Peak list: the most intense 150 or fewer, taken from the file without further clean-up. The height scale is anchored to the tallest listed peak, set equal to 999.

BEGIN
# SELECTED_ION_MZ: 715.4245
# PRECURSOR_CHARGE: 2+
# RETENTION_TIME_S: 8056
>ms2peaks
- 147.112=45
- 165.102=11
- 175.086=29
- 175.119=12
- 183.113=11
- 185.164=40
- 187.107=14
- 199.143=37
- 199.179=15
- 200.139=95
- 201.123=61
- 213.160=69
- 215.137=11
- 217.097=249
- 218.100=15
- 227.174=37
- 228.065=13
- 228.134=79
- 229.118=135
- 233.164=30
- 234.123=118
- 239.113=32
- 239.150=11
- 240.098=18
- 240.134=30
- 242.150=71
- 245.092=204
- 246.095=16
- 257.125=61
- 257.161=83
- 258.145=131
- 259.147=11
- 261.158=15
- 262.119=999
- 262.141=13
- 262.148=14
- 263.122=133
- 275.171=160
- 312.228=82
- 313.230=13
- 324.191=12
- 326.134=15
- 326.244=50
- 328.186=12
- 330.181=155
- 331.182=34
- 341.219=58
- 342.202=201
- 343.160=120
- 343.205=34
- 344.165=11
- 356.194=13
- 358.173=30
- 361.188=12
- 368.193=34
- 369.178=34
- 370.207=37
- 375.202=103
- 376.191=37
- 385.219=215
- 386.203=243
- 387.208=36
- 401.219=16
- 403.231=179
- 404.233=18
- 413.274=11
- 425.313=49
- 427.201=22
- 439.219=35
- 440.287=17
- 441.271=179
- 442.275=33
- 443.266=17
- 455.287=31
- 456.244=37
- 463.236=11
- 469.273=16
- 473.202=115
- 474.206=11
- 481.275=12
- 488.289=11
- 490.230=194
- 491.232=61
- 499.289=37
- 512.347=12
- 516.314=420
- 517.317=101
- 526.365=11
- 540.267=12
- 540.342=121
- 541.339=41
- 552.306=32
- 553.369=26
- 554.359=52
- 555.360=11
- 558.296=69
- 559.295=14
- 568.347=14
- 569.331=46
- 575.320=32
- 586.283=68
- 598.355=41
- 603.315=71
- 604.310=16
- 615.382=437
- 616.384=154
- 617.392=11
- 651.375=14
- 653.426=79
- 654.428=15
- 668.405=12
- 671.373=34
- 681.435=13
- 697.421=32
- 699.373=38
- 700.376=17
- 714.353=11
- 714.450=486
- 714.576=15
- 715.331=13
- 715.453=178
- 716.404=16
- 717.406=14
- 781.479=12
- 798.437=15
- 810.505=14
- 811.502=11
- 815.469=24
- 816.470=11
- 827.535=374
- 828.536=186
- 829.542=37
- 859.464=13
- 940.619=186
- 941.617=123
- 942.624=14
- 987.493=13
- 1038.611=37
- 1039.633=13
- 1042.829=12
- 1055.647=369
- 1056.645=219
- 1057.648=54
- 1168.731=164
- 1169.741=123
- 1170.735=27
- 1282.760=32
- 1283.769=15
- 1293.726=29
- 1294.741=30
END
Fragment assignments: y_1 at 147.112, y_2 at 275.171, y_3 at 403.231, y_4 at 516.314, y_5 at 615.382, y_7 at 827.535, y_8 at 940.619, y_9 at 1055.647, y_10 at 1168.731, b_2 at 262.119, b_3 at 375.202, b_4 at 490.230, b_5 at 603.315, b_7 at 815.469, y_2-H2O at 257.161, y_2-NH3 at 258.145, y_3-H2O at 385.219, y_3-NH3 at 386.203, y_4-NH3 at 499.289, y_5-NH3 at 598.355, y_6-NH3 at 697.421, y_7-NH3 at 810.505, y_9-NH3 at 1038.611, b_2-NH3 at 245.092, b_3-NH3 at 358.173, b_4-NH3 at 473.202, b_5-NH3 at 586.283, b_6-NH3 at 699.373, b_7-NH3 at 798.437, a_2 at 234.123, a_5 at 575.320, int(LV-CO) at 185.164, int(VV) at 199.143, int(LL-CO) at 199.179, int(NI-CO) at 200.139, int(ID-CO) at 201.123, int(LV) at 213.160, int(LL) at 227.174, int(NI) at 228.134, int(ID) at 229.118, int(LQ) at 242.150, int(QQ) at 257.125, int(LVV) at 312.228, int(LLV) at 326.244, int(VLQ) at 341.219, int(IDL) at 342.202, int(NID) at 343.160, int(LQQ) at 370.207, int(LLVV) at 425.313, int(VVLQ) at 440.287, int(DLLV) at 441.271, int(IDLL) at 455.287, int(NIDL) at 456.244, int(VLQQ) at 469.273, b_2-NH3 M+1 at 246.095, y_2-NH3 M+1 at 259.147, b_2 M+1 at 263.122, int(LVV) M+1 at 313.230, int(IDL) M+1 at 343.205, int(NID) M+1 at 344.165, y_3-NH3 M+1 at 387.208, y_3 M+1 at 404.233, int(DLLV) M+1 at 442.275, b_4-NH3 M+1 at 474.206, b_4 M+1 at 491.232, y_4 M+1 at 517.317, y_5 M+1 at 616.384, y_5 M+2 at 617.392, b_6-NH3 M+1 at 700.376, y_7-NH3 M+1 at 811.502, b_7 M+1 at 816.470, y_7 M+1 at 828.536, y_7 M+2 at 829.542, y_8 M+1 at 941.617, y_8 M+2 at 942.624, y_9 M+1 at 1056.645, y_9 M+2 at 1057.648, y_10 M+1 at 1169.741, y_10 M+2 at 1170.735
Possible sequences:
* FNIDLLVVLQQK [firm, 99%]
Formula: C67H112N16O18
Monoisotopic mass: 1428.8341 Da
Mass error: +0.3 ppm
Bond coverage: 9 of 11
Organism: Bdellovibrio bacteriovorus
Precursor neutral mass: 1428.834 Da

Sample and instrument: The sample: organism: Bdellovibrio bacteriovorus; material: cells; extract: whole cell extract; method: Q Exactive, HCD, 120 min gradient. Protein cleavage by trypsin. Fragmentation used: HCD.